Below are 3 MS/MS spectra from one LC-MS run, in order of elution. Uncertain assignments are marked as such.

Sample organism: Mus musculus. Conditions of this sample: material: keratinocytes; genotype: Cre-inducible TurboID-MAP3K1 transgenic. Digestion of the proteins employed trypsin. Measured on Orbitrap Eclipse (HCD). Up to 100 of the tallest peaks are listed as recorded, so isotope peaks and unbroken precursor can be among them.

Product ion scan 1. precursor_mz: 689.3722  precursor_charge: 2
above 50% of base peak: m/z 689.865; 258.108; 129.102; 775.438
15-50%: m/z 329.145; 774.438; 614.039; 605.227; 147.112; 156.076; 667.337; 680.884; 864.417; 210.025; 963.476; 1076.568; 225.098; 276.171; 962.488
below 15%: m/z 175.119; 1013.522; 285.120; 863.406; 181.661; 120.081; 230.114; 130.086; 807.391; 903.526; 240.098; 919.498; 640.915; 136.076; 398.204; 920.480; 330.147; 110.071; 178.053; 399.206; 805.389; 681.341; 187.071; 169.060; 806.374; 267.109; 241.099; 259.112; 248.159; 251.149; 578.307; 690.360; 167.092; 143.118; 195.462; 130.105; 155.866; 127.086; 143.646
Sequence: [+27.9949]-SAAAFKPVGSTSVK, 0.35 / another sequence or form, 0.65
Fragment annotation: imm F = 120.081; y_1-18 = 129.102; y_1-17 = 130.086; y_1-18+i = 130.105; y_1 = 147.112; b_2-18 = 169.060; b_2 = 187.071; a_3 = 230.114; b_3-18 = 240.098; b_3 = 258.108; b_3+i = 259.112; b_4 = 329.145; b_4+i = 330.147; y_8 = 774.438

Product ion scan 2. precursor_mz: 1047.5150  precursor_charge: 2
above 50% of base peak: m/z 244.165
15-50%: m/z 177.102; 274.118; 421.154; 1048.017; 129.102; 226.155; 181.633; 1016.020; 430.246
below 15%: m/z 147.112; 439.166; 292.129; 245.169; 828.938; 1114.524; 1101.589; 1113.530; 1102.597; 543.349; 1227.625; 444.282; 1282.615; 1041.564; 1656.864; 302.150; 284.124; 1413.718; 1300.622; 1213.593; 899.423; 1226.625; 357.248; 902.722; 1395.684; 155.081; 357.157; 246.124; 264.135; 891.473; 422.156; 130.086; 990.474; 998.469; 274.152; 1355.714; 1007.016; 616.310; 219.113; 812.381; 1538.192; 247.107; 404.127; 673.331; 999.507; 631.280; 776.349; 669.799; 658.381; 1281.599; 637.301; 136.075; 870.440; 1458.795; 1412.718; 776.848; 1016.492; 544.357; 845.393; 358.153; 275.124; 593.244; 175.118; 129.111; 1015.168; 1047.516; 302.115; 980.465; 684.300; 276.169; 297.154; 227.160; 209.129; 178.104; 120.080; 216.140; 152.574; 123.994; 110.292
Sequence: [+57.0215]-FSM[+15.9949]PGFKGEGPEVDVSLPK, 0.75 / another sequence or form, 0.25
Fragment annotation: imm F = 120.080; y_1-18 = 129.102; y_1-17 = 130.086; y_1 = 147.112; internal PG = 155.081; a_1 = 177.102; a_1+i = 178.104; y_2-18 = 226.155; y_2-18+i = 227.160; y_2 = 244.165; y_2+i = 245.169; a_2 = 264.135; b_2-18 = 274.118; b_2-18+i = 275.124; internal FK = 276.169; internal EGP = 284.124; b_2 = 292.129; internal M[+15.9949]PG = 302.115; internal PGF = 302.150; y_3 = 357.248; b_3-18 = 421.154; b_3-18+i = 422.156; internal PGFK = 430.246; b_3 = 439.166; y_4 = 444.282; y_5 = 543.349; y_5+i = 544.357; b_5 = 593.244; internal PGFKGE = 616.310; y_6 = 658.381; b_14^2 = 776.349; b_14^2+i = 776.848; b_9-64 = 990.474; parent^2 = 1047.516; y_12 = 1226.625; y_12+i = 1227.625

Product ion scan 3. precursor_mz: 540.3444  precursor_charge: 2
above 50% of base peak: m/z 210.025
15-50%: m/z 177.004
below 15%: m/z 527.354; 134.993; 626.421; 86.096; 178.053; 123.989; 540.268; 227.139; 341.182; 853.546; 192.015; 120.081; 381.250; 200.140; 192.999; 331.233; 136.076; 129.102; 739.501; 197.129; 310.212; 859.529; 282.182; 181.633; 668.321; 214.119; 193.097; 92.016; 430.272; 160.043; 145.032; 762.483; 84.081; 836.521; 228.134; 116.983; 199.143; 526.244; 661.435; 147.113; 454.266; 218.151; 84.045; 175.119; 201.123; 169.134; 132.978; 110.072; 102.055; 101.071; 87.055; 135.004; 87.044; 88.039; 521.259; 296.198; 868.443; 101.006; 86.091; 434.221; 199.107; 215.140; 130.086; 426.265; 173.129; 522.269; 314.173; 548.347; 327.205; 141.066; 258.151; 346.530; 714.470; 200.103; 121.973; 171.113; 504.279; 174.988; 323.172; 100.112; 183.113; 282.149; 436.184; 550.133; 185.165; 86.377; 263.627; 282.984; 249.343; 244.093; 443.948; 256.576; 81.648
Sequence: [+27.9949]-VVNIVPVIAK, 0.90
PTMs: formylation on the N-terminus; Calculated monoisotopic mass: 1078.6750 Da; Error: -0.7 ppm; Intensity explained: 17%; Bonds covered: 7 of 9
Fragment annotation: imm K-17 = 84.081; imm L/I = 86.096; imm N = 87.055; y_1-18 = 129.102; y_1-17 = 130.086; y_1 = 147.113; a_2 = 199.143; y_2-18 = 200.140; y_2-17 = 201.123; y_2 = 218.151; b_2 = 227.139; b_3-18 = 323.172; y_3 = 331.233; b_3 = 341.182; b_4 = 454.266; y_5 = 527.354; y_6 = 626.421; y_7 = 739.501; y_8-17 = 836.521; y_8 = 853.546